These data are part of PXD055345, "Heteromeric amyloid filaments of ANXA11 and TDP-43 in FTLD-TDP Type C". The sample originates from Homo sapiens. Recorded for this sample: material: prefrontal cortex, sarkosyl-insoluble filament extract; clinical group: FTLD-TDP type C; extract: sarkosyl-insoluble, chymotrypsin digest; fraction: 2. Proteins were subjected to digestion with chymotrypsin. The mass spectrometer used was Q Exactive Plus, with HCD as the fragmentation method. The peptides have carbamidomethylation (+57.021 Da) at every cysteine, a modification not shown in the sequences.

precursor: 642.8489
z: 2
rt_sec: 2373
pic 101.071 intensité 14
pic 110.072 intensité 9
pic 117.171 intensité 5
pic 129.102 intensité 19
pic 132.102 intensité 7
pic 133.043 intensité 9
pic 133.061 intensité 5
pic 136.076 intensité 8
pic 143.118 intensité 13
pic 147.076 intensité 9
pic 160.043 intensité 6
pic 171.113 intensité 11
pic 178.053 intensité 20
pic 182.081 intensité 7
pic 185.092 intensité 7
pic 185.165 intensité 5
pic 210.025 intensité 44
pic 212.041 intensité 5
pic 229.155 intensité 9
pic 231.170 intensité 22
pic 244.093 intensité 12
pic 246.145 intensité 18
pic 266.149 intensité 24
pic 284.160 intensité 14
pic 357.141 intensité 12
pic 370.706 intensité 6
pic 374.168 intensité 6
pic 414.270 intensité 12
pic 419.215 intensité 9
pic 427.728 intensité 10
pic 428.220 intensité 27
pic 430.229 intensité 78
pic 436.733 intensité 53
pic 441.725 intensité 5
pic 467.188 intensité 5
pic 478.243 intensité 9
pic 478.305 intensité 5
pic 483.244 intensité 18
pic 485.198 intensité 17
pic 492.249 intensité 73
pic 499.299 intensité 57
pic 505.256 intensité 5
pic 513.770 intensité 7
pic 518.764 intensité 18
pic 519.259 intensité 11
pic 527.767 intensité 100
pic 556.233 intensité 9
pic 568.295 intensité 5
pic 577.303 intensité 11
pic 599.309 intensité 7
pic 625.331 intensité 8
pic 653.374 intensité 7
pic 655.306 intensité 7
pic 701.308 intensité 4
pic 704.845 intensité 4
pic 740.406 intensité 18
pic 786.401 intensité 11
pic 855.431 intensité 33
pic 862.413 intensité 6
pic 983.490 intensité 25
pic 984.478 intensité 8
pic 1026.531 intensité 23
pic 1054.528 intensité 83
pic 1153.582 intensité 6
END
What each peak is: 527.767 -> b11(2+), 1054.528 -> b11, 492.249 -> b10(2+), 499.299 -> b5, 855.431 -> b9, 428.220 -> b9(2+), 983.490 -> b10, 1026.531 -> a11, 231.170 -> y2, 518.764 -> b11-18(2+), 483.244 -> b10-18(2+), 740.406 -> b8, 485.198 -> int PGSDQ, 101.071 -> immonium Q, 143.118 -> a2, 244.093 -> int DQ, 357.141 -> int PGSD, 519.259 -> b11-17(2+), 171.113 -> b2, 577.303 -> b12(2+), 786.401 -> y8, 556.233 -> int PGSDQA, 419.215 -> b9-18(2+), 653.374 -> b7, 132.102 -> y1, 370.706 -> b8(2+), 568.295 -> b12-18(2+)
Candidates, best first:
1) VARATPGSDQAVL (0.99)
Precursor mass error: -0.1 ppm
Matched intensity: 58%
Bonds covered: 8 of 12
Source protein: Neurochondrin (NCDN, Q9UBB6)
Taxon: Homo sapiens
Observed mass: 1283.683 Da
Cleavage: one end was not made by the enzyme